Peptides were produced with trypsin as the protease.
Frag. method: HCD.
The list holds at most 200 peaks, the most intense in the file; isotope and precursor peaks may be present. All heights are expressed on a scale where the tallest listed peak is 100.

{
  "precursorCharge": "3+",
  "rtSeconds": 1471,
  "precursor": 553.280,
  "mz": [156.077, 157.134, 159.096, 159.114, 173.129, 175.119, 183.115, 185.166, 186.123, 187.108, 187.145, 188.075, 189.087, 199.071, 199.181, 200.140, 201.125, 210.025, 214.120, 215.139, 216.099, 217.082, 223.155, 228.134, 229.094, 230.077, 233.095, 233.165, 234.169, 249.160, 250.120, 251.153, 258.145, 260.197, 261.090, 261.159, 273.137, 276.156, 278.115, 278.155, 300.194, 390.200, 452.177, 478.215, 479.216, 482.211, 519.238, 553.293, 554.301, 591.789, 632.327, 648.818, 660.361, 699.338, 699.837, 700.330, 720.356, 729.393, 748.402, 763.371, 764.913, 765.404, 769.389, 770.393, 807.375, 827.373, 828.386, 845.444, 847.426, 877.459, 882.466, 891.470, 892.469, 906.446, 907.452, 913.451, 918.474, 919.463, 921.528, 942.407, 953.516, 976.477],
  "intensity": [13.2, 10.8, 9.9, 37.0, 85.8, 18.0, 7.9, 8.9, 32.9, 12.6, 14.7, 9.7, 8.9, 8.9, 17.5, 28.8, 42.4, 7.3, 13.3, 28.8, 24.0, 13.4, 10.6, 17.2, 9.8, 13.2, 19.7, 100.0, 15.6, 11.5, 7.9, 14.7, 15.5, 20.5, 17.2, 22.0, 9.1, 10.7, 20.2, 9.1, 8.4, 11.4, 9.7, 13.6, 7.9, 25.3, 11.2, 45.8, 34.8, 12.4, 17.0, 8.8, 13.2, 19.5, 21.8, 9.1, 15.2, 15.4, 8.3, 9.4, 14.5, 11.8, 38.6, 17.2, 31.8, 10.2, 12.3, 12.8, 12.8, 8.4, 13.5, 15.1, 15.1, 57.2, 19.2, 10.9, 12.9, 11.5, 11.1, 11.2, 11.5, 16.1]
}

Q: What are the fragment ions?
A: y2 = 276.156; y3 = 390.200; y4 = 519.238; y5 = 632.327; y6 = 769.389; y7 = 882.466; y8 = 953.516; y10++ = 591.789; y11++ = 648.818; y12++ = 699.338; b2 = 261.159; y2-H2O = 258.145; a2 = 233.165; a2 isotope = 234.169; y12++ isotope = 699.837; y6 isotope = 770.393

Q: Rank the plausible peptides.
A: FITNNDAIHLENEK
Confidence: almost certain, 99%

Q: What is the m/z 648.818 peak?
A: The peak at m/z 648.818 is y11++: the last 11 residues (NNDAIHLENEK), charge 2+.

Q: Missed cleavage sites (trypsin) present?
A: No site was missed.

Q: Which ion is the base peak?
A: m/z 233.165 is identified as a2, representing the first 2 residues (FI), charge 1+, minus CO.

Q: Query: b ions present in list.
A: b2.